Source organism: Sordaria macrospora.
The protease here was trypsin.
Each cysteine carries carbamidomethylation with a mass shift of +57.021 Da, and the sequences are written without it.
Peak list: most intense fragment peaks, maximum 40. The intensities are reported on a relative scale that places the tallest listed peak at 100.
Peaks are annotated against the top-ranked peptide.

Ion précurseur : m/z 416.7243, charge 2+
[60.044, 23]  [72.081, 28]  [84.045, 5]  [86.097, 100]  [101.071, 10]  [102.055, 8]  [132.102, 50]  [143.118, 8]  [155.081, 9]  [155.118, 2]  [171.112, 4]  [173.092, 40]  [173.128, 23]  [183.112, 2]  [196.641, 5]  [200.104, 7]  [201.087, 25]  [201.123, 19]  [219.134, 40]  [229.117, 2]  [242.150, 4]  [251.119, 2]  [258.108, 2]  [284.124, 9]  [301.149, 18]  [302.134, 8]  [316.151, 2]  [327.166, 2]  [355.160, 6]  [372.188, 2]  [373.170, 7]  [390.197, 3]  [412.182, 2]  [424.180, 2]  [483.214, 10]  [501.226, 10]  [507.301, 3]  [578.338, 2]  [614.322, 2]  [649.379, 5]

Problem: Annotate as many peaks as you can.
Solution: y1 (132.102), y2 (219.134), b2 (201.087), b3 (302.134), b4 (373.170), b5 (501.226), b6 (614.322), y2-H2O (201.123), b3-H2O (284.124), b4-H2O (355.160), b5-H2O (483.214), a2 (173.092), AQ internal (200.104), QL internal (242.150), TAQ internal (301.149), immonium S (60.044), immonium E-H2O (84.045), immonium L/I (86.097), immonium Q (101.071), immonium E (102.055)

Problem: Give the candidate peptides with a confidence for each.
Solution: AETAQLSI 0.99

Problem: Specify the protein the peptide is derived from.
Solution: Adenylosuccinate lyase (SMACR_05360, A0A8S8ZNG2), residues 458 to 465.

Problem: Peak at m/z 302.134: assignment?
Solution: That peak, m/z 302.134, is b3: the first 3 residues (AET), charge 1+.

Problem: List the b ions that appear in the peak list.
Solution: b2, b3, b4, b5 and b6.

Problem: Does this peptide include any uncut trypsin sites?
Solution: No missed sites.